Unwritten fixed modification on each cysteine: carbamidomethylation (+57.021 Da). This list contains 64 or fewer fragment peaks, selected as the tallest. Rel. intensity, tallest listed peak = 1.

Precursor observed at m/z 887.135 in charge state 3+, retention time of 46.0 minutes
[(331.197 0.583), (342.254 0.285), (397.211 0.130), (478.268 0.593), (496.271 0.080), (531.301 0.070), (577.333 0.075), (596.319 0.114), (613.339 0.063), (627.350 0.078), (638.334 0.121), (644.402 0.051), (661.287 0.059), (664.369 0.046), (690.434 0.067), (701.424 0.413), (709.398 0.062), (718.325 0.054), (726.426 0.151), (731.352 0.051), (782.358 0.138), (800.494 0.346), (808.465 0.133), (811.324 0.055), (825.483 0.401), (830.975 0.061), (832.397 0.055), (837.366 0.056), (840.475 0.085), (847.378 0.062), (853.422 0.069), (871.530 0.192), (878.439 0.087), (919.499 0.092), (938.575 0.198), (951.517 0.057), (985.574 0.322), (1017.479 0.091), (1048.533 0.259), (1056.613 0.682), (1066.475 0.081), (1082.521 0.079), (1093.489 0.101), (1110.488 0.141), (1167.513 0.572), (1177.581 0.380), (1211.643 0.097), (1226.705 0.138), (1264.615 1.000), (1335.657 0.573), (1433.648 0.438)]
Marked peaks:
mz,ion
331.20,y3 +PSK
478.27,y4 +F
577.33,y5 +V
690.43,y6 +L
919.50,y8 +ND
1048.53,y9 +E
1177.58,y10 +E
1264.62,y11 +S
1335.66,y12 +A
627.35,b6
726.43,b7 +V
825.48,b8 +V
938.58,b9 +L
1211.64,b12 +GES
709.40,b7-NH3
808.47,b8-NH3
Best match: ISQLNAVVLGESLASEENDLVFPSK, 99%
Modified residues: none
Chemical formula: C117H191N29O41
Theoretical neutral mass: 2658.3752 Da
Matched intensity: 47%
Bond coverage: 14 of 24
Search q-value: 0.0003
Order not shown by the fragments: I1-A6, G10-S12, N18-D19, P23-K25

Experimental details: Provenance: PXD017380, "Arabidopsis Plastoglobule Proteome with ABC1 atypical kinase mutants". Material from Arabidopsis thaliana was analysed. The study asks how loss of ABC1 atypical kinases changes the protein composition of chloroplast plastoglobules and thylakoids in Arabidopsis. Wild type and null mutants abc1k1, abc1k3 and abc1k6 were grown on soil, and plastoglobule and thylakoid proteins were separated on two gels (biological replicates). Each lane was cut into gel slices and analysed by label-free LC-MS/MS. Recorded for this sample: strain: Col-0; time: 2.5 weeks growth; medium: soil, 16 hour photoperiod. The digestion used trypsin. Data acquired on Q Exactive.